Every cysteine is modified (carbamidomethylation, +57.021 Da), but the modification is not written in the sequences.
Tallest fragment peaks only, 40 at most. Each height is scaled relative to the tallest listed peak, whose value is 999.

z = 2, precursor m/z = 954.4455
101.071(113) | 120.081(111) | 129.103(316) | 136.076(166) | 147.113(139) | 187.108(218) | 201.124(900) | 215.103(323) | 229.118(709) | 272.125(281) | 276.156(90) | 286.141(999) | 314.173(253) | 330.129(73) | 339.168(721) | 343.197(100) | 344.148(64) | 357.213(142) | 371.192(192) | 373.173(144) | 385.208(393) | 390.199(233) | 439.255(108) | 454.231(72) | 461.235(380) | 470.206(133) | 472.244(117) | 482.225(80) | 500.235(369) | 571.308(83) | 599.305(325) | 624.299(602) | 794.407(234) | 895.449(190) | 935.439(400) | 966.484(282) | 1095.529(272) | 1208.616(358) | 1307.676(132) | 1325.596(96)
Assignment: (pyro)-QVQMIFQDPYASMNPR, probability 90%
Modified residues: cyclisation to pyroglutamate on the N-terminus; Formula: C84H126N22O25S2; Theoretical neutral mass: 1906.8706 Da; Precursor error: +3.1 ppm; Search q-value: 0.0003; Measured neutral mass: 1906.876 Da
What each peak is: Q immonium 101.071, F immonium 120.081, Y immonium 136.076, b3 339.168, b4 470.206, y4-NH3 500.235, y8 935.439, y11 1325.596
Probably co-isolated: DLGVDVVIEATGIYANEK, charge 2, m/z 953.50; its peaks: y1 147.113, b2 229.118, y2 276.156, b3 286.141, b4 385.208, y3 390.199, y4 461.235, b6 599.305, y5 624.299, y7 794.407, y8 895.449, y9 966.484, y10 1095.529, y11 1208.616, y12 1307.676

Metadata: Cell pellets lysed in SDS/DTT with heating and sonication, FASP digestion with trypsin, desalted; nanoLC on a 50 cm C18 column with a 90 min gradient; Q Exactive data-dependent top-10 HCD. Conditions of this sample: material: cell pellet. The digestion used trypsin. The experiment used Q Exactive as its mass spectrometer.